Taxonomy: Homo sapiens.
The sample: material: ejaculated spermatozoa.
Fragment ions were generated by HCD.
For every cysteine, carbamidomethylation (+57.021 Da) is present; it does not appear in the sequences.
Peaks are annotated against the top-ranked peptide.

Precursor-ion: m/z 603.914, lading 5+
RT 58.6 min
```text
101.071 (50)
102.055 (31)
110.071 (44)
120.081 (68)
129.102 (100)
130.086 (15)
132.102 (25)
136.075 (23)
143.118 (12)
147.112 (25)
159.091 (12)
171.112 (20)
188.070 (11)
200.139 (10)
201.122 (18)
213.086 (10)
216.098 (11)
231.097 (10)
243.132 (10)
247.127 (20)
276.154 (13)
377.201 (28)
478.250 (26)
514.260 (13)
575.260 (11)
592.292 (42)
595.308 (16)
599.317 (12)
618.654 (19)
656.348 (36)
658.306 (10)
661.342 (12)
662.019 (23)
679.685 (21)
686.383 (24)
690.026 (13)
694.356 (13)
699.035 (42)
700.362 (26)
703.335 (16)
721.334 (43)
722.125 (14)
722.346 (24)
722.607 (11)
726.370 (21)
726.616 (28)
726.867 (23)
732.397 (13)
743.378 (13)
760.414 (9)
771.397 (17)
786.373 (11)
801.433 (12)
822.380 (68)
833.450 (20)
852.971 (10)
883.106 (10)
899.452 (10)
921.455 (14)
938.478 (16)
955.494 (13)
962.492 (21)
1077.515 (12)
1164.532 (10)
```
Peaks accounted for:
  147.11 y1
  276.15 y2
  377.20 y3
  478.25 y4
  592.29 y5
  721.33 y6
  822.38 y7
  921.46 y8
  1164.53 y10
  938.48 y16^2+
  171.11 b2
  599.32 b6
  700.36 b7
  771.40 b8
  899.45 b9
  514.26 b10^2+
  852.97 b16^2+
  656.35 b18^3+
  699.04 b19^3+
  129.10 y1-H2O
  130.09 y1-NH3
  575.26 y5-NH3
  143.12 a2
  200.14 int. AK
  201.12 int. IS
  213.09 int. TE-H2O
  216.10 int. NT
  231.10 int. TE
  101.07 imm. Q
  102.06 imm. E
  110.07 imm. H
  120.08 imm. F
Top candidate: LGAKDNTAQQISKVLHFDQVTENTTEK
Probability correct: 99%
Close rivals: none close
Formula: C129H211N37O46
Explained intensity: 62%
Source protein: Serpin B4 (SERPINB4, P48594)
Observed mass: 3014.534 Da